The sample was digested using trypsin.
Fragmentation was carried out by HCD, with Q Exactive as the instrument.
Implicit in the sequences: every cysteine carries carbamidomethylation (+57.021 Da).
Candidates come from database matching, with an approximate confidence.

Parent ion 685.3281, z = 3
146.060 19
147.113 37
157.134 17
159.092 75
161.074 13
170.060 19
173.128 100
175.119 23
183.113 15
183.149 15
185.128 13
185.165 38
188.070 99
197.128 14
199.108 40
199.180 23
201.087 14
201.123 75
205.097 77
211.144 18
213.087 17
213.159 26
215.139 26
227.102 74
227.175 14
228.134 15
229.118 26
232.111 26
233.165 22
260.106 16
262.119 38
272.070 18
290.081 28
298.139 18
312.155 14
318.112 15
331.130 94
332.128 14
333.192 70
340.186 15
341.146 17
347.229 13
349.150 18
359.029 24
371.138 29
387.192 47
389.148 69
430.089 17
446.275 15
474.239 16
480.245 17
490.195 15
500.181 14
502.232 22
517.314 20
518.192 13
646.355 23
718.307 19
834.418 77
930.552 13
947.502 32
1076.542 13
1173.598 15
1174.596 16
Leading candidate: SIECVEYPELGMEAIWK
ID confidence: 0.99
Lower-ranked matches: none in contention
Modifications: only the fixed ones
Calculated mass: 2052.9537 Da
Precursor error: +4.3 ppm
Bond coverage: 12 of 16
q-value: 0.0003
Stretches of unproven order: S1-I2, E3-C4, V5-E6, G11-M12
What each peak is: 147.113: y1 | 159.092: W immonium | 173.128: a2 | 183.113: b2-18 | 201.123: b2 | 312.155: b3-18 | 318.112: internal-GME | 332.128: internal-MEA | 333.192: y2 | 340.186: internal-PEL | 371.138: internal-ECV-18 | 389.148: internal-ECV | 446.275: y3 | 490.195: b4 | 502.232: internal-IECV | 517.314: y4 | 518.192: internal-ECVE | 646.355: y5 | 718.307: b6 | 834.418: y7 | 947.502: y8 | 1076.542: y9 | 1173.598: y10 | 1174.596: y10 isotope